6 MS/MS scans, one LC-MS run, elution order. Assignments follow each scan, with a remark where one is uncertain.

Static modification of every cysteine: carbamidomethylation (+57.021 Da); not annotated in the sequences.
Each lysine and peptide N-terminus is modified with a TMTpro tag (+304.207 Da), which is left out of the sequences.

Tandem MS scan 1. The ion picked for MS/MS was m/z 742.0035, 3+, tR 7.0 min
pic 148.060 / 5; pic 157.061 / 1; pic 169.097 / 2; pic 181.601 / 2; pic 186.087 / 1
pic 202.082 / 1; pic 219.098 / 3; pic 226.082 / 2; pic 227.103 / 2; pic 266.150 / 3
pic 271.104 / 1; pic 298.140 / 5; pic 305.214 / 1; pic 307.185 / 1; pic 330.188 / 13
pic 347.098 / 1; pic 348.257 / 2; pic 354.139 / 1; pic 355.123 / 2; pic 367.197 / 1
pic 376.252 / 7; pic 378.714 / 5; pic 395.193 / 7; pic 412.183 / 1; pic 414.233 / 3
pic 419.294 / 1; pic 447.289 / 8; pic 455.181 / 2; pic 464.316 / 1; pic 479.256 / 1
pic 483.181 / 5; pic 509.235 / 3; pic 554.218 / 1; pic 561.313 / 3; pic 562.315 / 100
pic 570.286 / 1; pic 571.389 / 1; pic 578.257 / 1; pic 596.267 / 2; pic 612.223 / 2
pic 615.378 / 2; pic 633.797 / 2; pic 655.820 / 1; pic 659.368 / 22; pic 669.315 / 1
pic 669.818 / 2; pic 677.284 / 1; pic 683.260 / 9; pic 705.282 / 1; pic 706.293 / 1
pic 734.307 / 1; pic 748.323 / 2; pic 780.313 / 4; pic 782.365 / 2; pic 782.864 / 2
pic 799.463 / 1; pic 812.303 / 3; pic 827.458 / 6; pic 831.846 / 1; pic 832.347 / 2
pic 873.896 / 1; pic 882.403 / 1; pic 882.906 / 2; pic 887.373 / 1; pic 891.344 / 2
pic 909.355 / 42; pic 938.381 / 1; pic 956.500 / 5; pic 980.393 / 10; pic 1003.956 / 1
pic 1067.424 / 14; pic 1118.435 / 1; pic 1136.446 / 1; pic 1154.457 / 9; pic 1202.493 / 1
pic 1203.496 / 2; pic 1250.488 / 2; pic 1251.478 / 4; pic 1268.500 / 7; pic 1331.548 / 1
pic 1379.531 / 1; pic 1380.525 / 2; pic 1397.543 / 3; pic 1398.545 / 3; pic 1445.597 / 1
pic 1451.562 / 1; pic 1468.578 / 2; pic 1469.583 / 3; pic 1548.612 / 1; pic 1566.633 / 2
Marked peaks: no assignments
Candidates: unassigned

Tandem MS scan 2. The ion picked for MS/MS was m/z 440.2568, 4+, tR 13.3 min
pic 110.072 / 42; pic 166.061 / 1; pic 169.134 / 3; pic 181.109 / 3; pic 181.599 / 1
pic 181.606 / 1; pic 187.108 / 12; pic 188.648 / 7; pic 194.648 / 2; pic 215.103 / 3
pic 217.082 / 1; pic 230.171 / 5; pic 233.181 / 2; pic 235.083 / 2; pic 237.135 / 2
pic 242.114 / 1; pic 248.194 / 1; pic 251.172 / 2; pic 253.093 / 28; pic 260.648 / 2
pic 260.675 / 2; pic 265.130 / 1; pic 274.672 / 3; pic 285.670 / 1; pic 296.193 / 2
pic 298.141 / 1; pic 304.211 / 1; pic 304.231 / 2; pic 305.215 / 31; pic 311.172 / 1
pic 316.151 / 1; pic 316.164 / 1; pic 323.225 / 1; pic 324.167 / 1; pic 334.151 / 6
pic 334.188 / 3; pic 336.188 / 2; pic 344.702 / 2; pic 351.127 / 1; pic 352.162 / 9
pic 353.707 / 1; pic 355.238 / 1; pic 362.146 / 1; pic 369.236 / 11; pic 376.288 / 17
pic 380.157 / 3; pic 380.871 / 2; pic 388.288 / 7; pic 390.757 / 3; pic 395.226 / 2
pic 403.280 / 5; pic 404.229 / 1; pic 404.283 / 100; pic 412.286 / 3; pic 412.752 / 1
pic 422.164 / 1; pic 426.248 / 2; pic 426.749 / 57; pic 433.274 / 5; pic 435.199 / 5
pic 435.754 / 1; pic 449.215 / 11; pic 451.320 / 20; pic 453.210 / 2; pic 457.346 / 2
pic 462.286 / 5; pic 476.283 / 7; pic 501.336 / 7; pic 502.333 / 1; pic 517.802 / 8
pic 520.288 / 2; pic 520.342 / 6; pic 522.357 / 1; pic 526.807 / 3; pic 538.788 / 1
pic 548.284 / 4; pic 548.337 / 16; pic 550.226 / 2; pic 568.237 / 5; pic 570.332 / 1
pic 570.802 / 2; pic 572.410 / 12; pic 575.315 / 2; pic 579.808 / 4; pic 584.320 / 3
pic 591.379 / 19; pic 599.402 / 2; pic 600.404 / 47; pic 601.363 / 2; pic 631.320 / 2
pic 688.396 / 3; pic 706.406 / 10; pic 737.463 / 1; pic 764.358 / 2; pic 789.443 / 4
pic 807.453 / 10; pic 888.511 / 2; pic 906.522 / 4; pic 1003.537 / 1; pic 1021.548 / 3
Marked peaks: 451.32 [y1 +K], 520.34 [y2 +S(-h2o)], 260.68 [y2++], 591.38 [y3 +A], 296.19 [y3++], 706.41 [y4 +D], 353.71 [y4++], 807.45 [y5 +T], 404.23 [y5++], 906.52 [y6 +V], 1021.55 [y7 +D], 579.81 [y8++ +H], 404.28 [b1 +V], 501.34 [b2 +P], 600.40 [b3 +V], 737.46 [b4 +H], 369.24 [b4++], 426.75 [b5++ +D], 476.28 [b6++ +V], 526.81 [b7++ +T], 584.32 [b8++ +D], 502.33 [y2-H2O], 688.40 [y4-H2O], 344.70 [y4-H2O++], 789.44 [y5-H2O], 395.23 [y5-H2O++], 888.51 [y6-H2O], 1003.54 [y7-H2O], 570.80 [y8-H2O++], 517.80 [b7-H2O++], 575.32 [b8-H2O++], 376.29 [a1], 572.41 [a3], 435.75 [precursor-H2O++++], 187.11 [internal DV-CO], 215.10 [internal DV], 217.08 [internal TD], 237.14 [internal VH], 253.09 [internal HD], 298.14 [internal DVT-H2O], 316.15 [internal DVT], 334.19 [internal PVH], 352.16 [internal VHD], 449.22 [internal PVHD], 453.21 [internal HDVT], 548.28 [internal PVHDV], 110.07 [immonium H], 305.22 [whole tag]
Candidates:
* VPVHDVTDAS(-h2o)K (prob. 90%)
Backbone bonds with an ion: 10 of 10 | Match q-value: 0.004

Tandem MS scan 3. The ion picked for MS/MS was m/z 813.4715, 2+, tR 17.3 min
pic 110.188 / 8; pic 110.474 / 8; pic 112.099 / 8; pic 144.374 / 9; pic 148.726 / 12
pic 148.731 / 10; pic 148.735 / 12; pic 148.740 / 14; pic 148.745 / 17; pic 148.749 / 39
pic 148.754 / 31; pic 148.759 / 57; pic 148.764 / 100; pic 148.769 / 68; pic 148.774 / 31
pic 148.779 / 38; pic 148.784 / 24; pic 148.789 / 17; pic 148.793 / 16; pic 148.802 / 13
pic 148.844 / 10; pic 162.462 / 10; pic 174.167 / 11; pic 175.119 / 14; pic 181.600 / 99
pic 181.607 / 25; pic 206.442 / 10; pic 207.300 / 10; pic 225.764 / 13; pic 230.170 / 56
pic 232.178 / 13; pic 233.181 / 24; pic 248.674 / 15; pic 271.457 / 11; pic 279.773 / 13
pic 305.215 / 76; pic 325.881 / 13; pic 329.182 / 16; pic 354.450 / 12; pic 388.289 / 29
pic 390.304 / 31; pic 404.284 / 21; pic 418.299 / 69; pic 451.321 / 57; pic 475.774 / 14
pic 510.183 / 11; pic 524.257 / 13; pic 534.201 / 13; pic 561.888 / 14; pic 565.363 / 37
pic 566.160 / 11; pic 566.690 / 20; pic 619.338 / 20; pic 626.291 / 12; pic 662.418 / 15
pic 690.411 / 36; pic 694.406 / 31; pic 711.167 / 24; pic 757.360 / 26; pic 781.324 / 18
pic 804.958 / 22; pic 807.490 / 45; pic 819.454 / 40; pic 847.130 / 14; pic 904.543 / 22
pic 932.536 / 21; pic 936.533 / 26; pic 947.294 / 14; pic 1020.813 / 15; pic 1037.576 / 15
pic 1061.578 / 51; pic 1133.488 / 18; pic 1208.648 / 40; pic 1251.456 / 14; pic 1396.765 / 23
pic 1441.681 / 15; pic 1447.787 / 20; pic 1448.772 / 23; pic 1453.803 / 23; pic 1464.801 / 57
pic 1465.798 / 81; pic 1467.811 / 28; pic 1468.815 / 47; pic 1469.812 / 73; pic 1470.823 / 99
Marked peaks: 451.32 [y1 +K], 565.36 [y2 +N], 694.41 [y3 +E], 807.49 [y4 +L], 936.53 [y5 +E], 1037.58 [y6 +T], 1208.65 [y8 +GN], 418.30 [b1 +I], 690.41 [b4 +GNT], 819.45 [b5 +E], 932.54 [b6 +L], 1061.58 [b7 +E], 390.30 [a1], 662.42 [a4], 904.54 [a6], 804.96 [precursor-NH3++], 305.22 [whole tag]
Candidates:
* IGNTELENK (prob. 99%)
Backbone bonds with an ion: 7 of 8 | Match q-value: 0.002 | Peptide ends: one end was not made by the enzyme

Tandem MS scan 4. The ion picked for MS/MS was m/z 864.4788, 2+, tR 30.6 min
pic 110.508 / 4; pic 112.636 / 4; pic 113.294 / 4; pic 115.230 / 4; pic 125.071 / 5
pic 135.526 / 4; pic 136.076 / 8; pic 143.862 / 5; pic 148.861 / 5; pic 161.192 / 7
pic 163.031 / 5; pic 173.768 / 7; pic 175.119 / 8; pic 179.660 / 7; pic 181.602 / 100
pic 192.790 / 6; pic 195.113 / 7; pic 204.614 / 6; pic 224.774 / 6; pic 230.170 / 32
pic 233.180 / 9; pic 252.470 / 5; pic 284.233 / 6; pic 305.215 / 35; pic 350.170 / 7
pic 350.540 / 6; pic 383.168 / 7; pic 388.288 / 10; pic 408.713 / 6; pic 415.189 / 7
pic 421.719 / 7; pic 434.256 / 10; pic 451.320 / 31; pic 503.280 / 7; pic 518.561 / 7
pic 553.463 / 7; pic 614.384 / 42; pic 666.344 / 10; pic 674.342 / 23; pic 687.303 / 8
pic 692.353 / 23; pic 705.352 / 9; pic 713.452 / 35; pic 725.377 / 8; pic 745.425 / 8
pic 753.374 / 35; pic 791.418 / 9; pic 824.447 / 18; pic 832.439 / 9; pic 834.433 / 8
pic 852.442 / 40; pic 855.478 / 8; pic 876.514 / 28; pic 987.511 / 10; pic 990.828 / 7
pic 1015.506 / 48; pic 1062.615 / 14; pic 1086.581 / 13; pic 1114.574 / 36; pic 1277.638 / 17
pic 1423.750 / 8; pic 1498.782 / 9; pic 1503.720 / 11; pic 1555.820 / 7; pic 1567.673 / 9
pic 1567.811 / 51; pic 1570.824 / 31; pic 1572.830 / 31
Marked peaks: 451.32 [y1 +K], 614.38 [y2 +Y], 713.45 [y3 +V], 876.51 [y4 +Y], 1062.62 [y6 +SV], 434.26 [b1 +E], 503.28 [b2 +S(-h2o)], 666.34 [b3 +Y], 753.37 [b4 +S], 852.44 [b5 +V], 1015.51 [b6 +Y], 1114.57 [b7 +V], 1277.64 [b8 +Y], 834.43 [b5-H2O], 725.38 [a4], 824.45 [a5], 987.51 [a6], 1086.58 [a7], 855.48 [precursor-H2O++], 350.17 [internal YSV], 136.08 [immonium Y], 305.22 [whole tag]
Candidates:
* ES(-h2o)YSVYVYK (prob. 85%)
Backbone bonds with an ion: 8 of 8 | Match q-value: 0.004

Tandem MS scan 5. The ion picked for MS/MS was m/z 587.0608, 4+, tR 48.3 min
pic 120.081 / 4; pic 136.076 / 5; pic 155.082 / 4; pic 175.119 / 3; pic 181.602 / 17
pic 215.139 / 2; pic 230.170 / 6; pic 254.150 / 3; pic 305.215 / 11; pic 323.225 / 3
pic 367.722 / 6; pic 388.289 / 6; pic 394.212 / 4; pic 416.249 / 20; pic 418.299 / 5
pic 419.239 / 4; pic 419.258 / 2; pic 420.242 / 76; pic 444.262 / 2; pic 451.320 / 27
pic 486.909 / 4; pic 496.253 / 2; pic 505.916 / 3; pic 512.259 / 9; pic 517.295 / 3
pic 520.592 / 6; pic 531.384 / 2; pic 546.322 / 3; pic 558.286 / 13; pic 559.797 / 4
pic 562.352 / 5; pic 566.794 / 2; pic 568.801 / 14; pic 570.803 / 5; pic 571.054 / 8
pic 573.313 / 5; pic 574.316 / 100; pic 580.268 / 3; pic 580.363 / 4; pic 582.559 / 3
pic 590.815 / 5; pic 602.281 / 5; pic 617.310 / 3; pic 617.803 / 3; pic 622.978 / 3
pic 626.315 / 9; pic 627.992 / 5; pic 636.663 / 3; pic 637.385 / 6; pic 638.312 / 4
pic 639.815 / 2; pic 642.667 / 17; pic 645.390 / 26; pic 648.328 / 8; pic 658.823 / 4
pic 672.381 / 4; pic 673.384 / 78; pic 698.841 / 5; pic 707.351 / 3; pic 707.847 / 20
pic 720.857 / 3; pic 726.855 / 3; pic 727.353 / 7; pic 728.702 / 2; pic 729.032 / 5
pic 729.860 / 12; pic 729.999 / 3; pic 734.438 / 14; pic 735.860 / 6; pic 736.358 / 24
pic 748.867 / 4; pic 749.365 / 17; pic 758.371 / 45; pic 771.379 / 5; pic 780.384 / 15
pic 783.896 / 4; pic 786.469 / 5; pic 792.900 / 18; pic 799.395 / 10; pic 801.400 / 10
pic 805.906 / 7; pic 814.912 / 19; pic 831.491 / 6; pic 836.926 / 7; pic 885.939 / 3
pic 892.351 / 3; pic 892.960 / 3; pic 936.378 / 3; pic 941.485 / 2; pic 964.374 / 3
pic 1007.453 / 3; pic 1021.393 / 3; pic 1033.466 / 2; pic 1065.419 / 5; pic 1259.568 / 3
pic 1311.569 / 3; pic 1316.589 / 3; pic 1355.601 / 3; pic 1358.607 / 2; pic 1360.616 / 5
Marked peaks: 451.32 [y1 +K], 580.36 [y2 +E], 637.39 [y3 +G], 734.44 [y4 +P], 367.72 [y4++], 831.49 [y5 +P], 416.25 [y5++], 648.33 [y9++], 729.86 [y10++ +Y], 780.38 [y11++ +T], 836.93 [y12++ +I], 420.24 [b1 +D], 517.30 [b2 +P], 574.32 [b3 +G], 673.38 [b4 +V], 786.47 [b5 +I], 562.35 [y2-H2O], 639.82 [y9-NH3++], 720.86 [y10-H2O++], 771.38 [y11-H2O++], 546.32 [a3], 645.39 [a4], 582.56 [precursor-H2O++++], 155.08 [internal PG], 215.14 [internal IT], 254.15 [internal PGV], 136.08 [immonium Y], 305.22 [whole tag]
Candidates:
* DPGVITYDLPTPPGEK plus a calcium ion in place of two protons (+37.947 Da), site not determined (prob. 90%)

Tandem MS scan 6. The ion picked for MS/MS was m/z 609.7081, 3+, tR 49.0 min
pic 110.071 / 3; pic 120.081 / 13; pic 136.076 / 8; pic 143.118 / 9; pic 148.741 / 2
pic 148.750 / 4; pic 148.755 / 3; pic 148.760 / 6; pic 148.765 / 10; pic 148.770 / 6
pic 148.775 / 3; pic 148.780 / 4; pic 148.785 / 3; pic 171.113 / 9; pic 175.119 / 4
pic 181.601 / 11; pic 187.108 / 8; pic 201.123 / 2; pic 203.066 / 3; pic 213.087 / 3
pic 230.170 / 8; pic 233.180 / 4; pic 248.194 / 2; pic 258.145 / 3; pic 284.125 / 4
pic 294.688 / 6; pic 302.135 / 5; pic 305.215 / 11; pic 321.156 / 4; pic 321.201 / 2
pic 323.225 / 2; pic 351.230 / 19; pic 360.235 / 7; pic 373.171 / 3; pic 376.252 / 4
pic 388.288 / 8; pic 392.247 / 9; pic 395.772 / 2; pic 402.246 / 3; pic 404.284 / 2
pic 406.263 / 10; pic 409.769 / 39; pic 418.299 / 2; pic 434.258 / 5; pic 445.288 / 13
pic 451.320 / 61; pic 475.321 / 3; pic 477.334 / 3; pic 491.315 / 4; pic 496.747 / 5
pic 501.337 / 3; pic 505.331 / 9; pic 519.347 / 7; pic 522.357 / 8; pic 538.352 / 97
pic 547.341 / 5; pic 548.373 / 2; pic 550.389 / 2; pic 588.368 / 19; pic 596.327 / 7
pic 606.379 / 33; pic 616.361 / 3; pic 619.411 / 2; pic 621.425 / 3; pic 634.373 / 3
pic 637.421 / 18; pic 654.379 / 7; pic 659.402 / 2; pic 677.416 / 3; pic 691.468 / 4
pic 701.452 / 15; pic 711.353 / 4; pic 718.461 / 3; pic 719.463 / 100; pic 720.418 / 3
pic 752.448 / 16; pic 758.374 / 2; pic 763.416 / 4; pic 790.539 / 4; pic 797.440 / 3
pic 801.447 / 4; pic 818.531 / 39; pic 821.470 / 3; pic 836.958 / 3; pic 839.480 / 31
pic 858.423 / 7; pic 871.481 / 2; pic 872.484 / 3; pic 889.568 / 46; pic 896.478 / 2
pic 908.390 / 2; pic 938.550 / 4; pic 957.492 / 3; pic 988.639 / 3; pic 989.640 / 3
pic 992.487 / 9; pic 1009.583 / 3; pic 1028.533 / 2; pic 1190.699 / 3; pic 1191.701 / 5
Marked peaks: 451.32 [y1 +K], 538.35 [y2 +S], 637.42 [y3 +V], 752.45 [y4 +D], 839.48 [y5 +S], 938.55 [y6 +V], 1009.58 [y7 +A], 406.26 [b1 +T], 519.35 [b2 +I], 606.38 [b3 +S], 719.46 [b4 +L], 818.53 [b5 +V], 889.57 [b6 +A], 988.64 [b7 +V], 1190.70 [b9 +SD], 619.41 [y3-H2O], 821.47 [y5-H2O], 501.34 [b2-H2O], 588.37 [b3-H2O], 701.45 [b4-H2O], 691.47 [a4], 790.54 [a5], 143.12 [internal VA-CO], 171.11 [internal VA], 187.11 [internal VS], 201.12 [internal IS], 203.07 [internal SD], 258.15 [internal AVS], 284.13 [internal VSD-H2O], 302.14 [internal VSD], 373.17 [internal AVSD], 305.22 [whole tag], 989.64 [b7 isotope]
Candidates:
* TISLVAVSDVSK (prob. 99%)
Backbone bonds with an ion: 11 of 11 | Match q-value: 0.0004 | Peptide ends: one end was not made by the enzyme

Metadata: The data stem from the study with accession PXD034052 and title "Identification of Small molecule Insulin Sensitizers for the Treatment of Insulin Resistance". Sample origin: Mus musculus. Sample conditions: multiplex: pooled TMTpro-16plex channels of mixed experimental conditions. The protease here was trypsin. The measurements used Orbitrap Eclipse as the mass spectrometer and HCD for fragmentation.